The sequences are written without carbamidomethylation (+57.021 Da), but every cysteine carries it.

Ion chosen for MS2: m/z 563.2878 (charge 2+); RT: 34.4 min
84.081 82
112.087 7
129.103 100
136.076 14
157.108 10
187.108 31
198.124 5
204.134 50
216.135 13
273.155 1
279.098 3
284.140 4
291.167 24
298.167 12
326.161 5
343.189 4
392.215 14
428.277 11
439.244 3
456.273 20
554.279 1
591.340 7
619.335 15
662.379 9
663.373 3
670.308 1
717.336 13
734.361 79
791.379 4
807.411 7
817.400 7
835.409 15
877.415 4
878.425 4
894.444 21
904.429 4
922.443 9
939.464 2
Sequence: not identified

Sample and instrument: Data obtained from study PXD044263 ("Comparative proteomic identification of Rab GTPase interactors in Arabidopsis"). The sample comes from Arabidopsis thaliana. Sample details: strain: Col-0; material: roots; treatment: naphthyl acetic acid; dose: 5 µM; time: 3 days after treatment (17 days growth); medium: 0.3x Murashige and Skoog, 1% sucrose, liquid; extract: anti-GFP co-immunoprecipitation of crosslinked microsomes. Protein digestion was performed with trypsin. Data acquired on Q Exactive.